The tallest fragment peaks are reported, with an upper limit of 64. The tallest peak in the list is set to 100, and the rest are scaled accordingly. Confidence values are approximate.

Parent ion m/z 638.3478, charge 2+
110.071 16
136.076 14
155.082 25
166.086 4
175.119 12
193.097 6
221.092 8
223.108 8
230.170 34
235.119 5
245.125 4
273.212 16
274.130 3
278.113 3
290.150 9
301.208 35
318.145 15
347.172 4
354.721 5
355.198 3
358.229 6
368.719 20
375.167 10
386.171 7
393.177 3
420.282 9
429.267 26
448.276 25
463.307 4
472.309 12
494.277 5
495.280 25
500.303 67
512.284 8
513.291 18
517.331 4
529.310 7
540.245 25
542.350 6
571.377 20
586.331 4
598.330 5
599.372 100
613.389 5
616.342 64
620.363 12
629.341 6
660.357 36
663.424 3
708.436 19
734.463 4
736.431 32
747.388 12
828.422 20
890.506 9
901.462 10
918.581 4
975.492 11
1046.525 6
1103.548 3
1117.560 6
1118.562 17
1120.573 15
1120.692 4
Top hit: (+229.16)-AFPDSPGLSR
ID confidence: 99%
Modified residues: a TMT 6/10/11-plex tag on the N-terminus
Elemental formula: C54[13C]4H91N14[15N]O17
Calculated mass: 1274.6822 Da
Precursor mass error: -0.9 ppm
Share of listed intensity explained: 34%
Precursor neutral mass: 1274.681 Da
Explained peaks: 175.119 y1, 230.170 cleaved tag, 245.125 y2-NH3, 273.212 a1, 301.208 b1, 355.198 int(SPGL), 420.282 a2, 448.276 b2, 512.284 y5-NH3, 517.331 a3, 529.310 y5, 598.330 y6-H2O, 616.342 y6, 629.341 p-H2O(2+), 660.357 b4, 747.388 b5, 828.422 y8, 901.462 b7, 975.492 y9

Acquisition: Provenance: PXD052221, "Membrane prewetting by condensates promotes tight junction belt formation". Sample source (organism): Canis lupus familiaris. Sample conditions: strain: MDCK-II. Enzyme: trypsin. The instrument was Orbitrap Fusion Lumos.